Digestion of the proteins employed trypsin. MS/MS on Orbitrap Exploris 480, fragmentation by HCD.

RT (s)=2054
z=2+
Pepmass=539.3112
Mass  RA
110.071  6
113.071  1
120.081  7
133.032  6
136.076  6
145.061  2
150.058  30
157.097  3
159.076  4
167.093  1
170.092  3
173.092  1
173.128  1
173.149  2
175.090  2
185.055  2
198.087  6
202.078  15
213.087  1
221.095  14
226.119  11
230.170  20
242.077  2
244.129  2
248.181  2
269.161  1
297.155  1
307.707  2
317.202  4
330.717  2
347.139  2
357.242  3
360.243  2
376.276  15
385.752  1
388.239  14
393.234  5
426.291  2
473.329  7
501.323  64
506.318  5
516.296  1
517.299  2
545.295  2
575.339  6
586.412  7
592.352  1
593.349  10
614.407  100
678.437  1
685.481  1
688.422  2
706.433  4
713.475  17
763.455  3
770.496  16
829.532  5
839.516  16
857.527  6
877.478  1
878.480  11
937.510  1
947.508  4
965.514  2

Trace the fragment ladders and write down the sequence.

The 2+ precursor ion, m/z 539.3112, has neutral mass 1076.608 Da.

b ladder, starting at 1.007 for a proton, read from the N-terminus:
b1 317.202: +316.195 = S with the terminal +229.16
b2 388.239: +71.037 = A
b3 501.323: +113.084 = L/I
b4 614.407: +113.084 = L/I
b5 713.475: +99.068 = V
b6 770.496: +57.021 = G
b7 857.527: +87.031 = S
Last b -> MH+ - H2O (whole peptide): 202.08 = a gap that fits A + M, or D + S, or T + T (order open)

These singly charged ions give only part of the sequence: (+229.16)-SALLVGS<202.08>. Read L as L or I.

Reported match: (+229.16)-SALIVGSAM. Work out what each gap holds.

The gap of 202.08 is AM, calculated 202.078.
The peptide's calculated mass is 1076.610 Da.

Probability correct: 99%
Peak annotations:
y(1)	150.06
y(2)	221.10
b(1)	317.20
b(2)	388.24
b(3)	501.32
b(4)	614.41
b(5)	713.48
b(6)	770.50
b(7)	857.53
y(4)-H2O	347.14
b(7)-H2O	839.52
a(2)	360.24
a(3)	473.33
a(4)	586.41
a(5)	685.48
a(7)	829.53
internal GS	145.06
internal VG	157.10
internal SA	159.08
internal VGS-H2O	226.12
internal VGS	244.13
intact tag	230.17